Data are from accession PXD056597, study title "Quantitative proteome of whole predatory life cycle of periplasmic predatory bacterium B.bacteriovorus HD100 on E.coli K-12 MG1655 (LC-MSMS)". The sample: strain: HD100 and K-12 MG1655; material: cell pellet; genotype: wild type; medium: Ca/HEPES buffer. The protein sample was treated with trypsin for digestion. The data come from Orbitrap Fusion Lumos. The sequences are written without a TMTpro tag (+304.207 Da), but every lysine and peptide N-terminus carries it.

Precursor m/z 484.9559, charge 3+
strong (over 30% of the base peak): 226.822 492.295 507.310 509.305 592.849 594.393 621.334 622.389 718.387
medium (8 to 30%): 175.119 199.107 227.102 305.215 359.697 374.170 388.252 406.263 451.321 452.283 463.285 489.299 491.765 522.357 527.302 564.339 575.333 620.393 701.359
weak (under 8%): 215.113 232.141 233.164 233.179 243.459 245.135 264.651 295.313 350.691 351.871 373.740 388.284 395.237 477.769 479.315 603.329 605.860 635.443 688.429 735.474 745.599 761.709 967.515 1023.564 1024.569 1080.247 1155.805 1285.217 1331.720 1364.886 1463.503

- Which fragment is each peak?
  175.12 is y1+ +R | 232.14 is y2+ +G | 492.30 is y4+ +FI | 621.33 is y5+ +E | 718.39 is y6+ +P | 359.70 is y6++ | 452.28 is b1+ +F | 509.31 is b2+ +G | 622.39 is b3+ +L | 735.47 is b4+ +I | 215.11 is y2-NH3+ | 603.33 is y5-H2O+ | 701.36 is y6-NH3+ | 350.69 is y6-H2O++ | 594.39 is a3+ | 199.11 is int PE-CO | 227.10 is int PE | 374.17 is int PEF | 305.22 is cleaved tag

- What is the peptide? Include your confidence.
  FGLIPEFIGR
Reliability: 99%